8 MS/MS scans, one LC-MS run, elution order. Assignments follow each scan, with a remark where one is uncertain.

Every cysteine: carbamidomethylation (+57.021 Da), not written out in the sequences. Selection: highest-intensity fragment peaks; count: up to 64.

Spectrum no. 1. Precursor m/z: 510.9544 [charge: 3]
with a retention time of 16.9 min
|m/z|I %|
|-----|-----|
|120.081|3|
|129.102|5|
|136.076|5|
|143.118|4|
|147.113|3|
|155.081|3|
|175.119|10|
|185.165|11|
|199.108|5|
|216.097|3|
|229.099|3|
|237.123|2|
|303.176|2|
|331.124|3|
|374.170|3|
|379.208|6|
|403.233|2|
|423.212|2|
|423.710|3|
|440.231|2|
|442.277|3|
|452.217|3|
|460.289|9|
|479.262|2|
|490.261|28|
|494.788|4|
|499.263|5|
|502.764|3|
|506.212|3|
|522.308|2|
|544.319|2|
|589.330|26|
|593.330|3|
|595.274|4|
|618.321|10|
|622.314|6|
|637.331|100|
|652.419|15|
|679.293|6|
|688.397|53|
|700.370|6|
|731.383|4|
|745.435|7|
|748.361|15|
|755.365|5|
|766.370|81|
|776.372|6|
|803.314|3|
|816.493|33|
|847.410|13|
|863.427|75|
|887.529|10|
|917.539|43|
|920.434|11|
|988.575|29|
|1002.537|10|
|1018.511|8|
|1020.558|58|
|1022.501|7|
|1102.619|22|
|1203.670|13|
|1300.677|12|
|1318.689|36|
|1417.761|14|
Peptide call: LVDTNATKVESVVR
Confidence in the match: 0.99
Also possible: nothing close
Precursor error: +0.0 ppm; Neutral mass: 1529.841 Da; Stretches of unproven order: S11-V13
Annotation: 175.119 [y1], 460.289 [y4], 589.330 [y5], 688.397 [y6], 816.493 [y7], 917.539 [y8], 988.575 [y9], 494.788 [y9++], 1102.619 [y10], 1203.670 [y11], 1318.689 [y12], 1417.761 [y13], 442.277 [y4-H2O], 593.330 [y11-H2O++], 1300.677 [y12-H2O], 185.165 [a2], 331.124 [DTN internal]

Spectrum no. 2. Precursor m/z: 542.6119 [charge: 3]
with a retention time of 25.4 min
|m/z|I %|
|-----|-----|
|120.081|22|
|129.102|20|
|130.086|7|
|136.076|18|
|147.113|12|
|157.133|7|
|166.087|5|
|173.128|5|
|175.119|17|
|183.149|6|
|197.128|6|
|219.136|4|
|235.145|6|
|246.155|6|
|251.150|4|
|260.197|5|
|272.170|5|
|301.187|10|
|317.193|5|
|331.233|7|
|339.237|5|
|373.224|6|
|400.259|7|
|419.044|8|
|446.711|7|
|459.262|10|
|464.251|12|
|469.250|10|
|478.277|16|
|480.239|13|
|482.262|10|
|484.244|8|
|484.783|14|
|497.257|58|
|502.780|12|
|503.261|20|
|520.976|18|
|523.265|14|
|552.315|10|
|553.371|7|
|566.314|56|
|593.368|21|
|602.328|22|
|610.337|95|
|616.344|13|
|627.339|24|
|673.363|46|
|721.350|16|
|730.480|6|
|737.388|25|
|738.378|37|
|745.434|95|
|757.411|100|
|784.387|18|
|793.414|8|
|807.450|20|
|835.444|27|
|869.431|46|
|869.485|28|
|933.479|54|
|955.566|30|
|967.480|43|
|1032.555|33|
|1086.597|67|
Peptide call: [-17.0265]-QLKEQQMFIQGHR
Confidence in the match: 0.99
Also possible: nothing close
Precursor error: -0.3 ppm; Neutral mass: 1624.814 Da; Stretches of unproven order: Q1-E4, Q10-H12
Annotation: 175.119 [y1], 497.257 [y4], 610.337 [y5], 757.411 [y6], 482.262 [b4], 738.378 [b6], 464.251 [b4-H2O], 721.350 [b6-NH3], 197.128 [a2], 120.081 [F immonium]

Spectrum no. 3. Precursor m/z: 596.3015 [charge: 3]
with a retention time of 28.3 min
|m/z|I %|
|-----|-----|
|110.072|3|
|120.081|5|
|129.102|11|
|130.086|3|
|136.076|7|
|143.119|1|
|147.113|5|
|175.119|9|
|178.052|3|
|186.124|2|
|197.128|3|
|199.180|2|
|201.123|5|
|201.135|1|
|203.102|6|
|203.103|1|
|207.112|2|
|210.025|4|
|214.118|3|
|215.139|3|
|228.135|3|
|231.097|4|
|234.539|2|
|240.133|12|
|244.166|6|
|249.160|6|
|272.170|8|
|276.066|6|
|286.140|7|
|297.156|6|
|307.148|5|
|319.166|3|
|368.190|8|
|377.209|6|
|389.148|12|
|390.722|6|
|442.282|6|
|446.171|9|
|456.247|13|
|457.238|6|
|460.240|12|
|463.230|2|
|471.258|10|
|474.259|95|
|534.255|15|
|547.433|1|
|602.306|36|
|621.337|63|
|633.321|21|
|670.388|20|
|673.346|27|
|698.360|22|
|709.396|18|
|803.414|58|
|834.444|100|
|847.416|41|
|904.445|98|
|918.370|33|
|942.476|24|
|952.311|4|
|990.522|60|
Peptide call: TEFVHTLNATACAVPR
Confidence in the match: 0.90
Also possible: nothing close
Precursor error: -0.3 ppm; Neutral mass: 1785.883 Da; Stretches of unproven order: T1-E2, F3-N8, A9-T10
Annotation: 175.119 [y1], 272.170 [y2], 186.124 [y3++], 442.282 [y4], 602.306 [y5], 673.346 [y6], 231.097 [b2], 942.476 [b8], 463.230 [b8-NH3++], 203.102 [a2], 110.072 [H immonium], 120.081 [F immonium]

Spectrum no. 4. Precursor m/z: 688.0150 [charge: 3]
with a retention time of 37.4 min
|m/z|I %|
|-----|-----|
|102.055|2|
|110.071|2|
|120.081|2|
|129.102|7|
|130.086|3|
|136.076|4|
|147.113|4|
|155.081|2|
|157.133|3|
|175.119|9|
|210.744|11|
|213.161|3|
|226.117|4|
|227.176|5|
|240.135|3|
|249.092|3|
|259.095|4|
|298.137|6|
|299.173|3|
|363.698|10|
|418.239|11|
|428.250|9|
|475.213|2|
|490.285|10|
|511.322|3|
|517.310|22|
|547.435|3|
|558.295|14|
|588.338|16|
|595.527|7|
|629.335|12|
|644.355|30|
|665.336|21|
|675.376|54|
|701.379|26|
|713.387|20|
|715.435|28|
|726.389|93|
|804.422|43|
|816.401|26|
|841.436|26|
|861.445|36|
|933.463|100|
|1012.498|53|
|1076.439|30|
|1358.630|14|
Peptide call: DKLAAATEETVEESAVATAR
Confidence in the match: 0.90
Also possible: nothing close
Precursor error: +0.3 ppm; Neutral mass: 2061.023 Da; Stretches of unproven order: D1-A4, A5-V11, A17-A19
Annotation: 175.119 [y1], 418.239 [y4], 517.310 [y5], 588.338 [y6], 675.376 [y7], 804.422 [y8], 933.463 [y9], 428.250 [b4], 558.295 [y11-H2O++], 226.117 [b2-H2O], 1012.498 [b10-H2O], 102.055 [E immonium]

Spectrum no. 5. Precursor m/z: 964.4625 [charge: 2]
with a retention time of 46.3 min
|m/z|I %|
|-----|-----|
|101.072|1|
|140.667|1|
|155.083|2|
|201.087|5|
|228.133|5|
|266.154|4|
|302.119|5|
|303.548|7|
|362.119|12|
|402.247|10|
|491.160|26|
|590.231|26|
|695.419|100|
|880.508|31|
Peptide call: [-17.0265]-QVPGM[+15.9949]TCQFANPPVQVR
Confidence in the match: 0.60
Also possible: nothing close
Neutral mass: 1926.910 Da
Annotation: 402.247 [y3], 695.419 [y6], 880.508 [y8], 155.083 [PG internal], 228.133 [VQ internal], 302.119 [PGM[+15.9949] internal], 101.072 [Q immonium]

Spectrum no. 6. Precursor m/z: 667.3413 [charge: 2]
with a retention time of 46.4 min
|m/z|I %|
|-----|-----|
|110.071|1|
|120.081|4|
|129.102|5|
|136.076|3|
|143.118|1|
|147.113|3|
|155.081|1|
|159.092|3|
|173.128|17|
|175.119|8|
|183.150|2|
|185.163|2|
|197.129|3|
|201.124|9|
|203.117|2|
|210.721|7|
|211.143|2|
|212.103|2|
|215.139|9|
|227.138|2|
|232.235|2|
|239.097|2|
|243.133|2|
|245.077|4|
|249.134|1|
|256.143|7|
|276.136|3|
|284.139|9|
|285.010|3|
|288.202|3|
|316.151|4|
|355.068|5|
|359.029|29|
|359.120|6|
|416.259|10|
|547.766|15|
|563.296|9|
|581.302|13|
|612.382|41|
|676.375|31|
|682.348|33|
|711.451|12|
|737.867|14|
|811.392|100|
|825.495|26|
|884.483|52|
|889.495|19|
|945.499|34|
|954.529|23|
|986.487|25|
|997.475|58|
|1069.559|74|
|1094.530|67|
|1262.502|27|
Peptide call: SLDENVLM[+15.9949]QLR
Confidence in the match: 0.90
Also possible: nothing close
Precursor error: -2.0 ppm; Neutral mass: 1332.668 Da; Stretches of unproven order: S1-L2, N5-V6
Annotation: 175.119 [y1], 288.202 [y2], 416.259 [y3], 563.296 [y4], 676.375 [y5], 889.495 [y7], 201.124 [b2], 316.151 [b3], 612.382 [y5-CH4SO], 711.451 [y6-CH4SO], 825.495 [y7-CH4SO], 1069.559 [y9-CH4SO], 173.128 [a2]

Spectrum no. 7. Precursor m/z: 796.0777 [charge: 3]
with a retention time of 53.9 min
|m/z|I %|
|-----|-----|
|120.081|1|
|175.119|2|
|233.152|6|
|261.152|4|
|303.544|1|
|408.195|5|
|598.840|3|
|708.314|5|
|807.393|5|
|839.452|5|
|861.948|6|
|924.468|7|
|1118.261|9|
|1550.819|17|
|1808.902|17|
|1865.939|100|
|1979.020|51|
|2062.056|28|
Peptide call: FIM[+15.9949]IGSGNPQEGELRPQLLDR
Confidence in the match: 0.90
Also possible: nothing close
Precursor error: +0.1 ppm; Neutral mass: 2385.211 Da; Stretches of unproven order: F1-M3, S6-N8, P9-E11, G12-D20
Annotation: 175.119 [y1], 598.840 [y10++], 1550.819 [y13], 1808.902 [y16], 1865.939 [y17], 1979.020 [y18], 408.195 [b3], 924.468 [y17-H2O++], 2062.056 [y19-CH4SO], 120.081 [F immonium]

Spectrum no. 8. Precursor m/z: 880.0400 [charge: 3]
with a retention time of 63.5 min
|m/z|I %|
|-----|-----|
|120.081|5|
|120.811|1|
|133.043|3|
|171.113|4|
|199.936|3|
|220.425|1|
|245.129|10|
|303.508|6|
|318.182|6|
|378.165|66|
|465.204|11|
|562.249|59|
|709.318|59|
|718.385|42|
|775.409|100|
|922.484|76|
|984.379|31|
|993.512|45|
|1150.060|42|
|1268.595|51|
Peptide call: AGAHGDEWCVASEDCAFGPIGFER
Confidence in the match: 0.90
Also possible: nothing close
Precursor error: -1.2 ppm; Neutral mass: 2637.098 Da; Stretches of unproven order: A1-C9, V10-E13, D14-C15, P19-R24
Annotation: 718.385 [y6], 775.409 [y7], 922.484 [y8], 993.512 [y9], 1268.595 [y11], 984.379 [b9], 171.113 [VA internal], 318.182 [IGF internal], 120.081 [F immonium], 133.043 [C(cam) immonium]

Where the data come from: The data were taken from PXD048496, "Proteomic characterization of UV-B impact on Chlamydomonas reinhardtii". Source organism: Chlamydomonas reinhardtii. Digestion was done with trypsin. Instrument used: Q Exactive HF.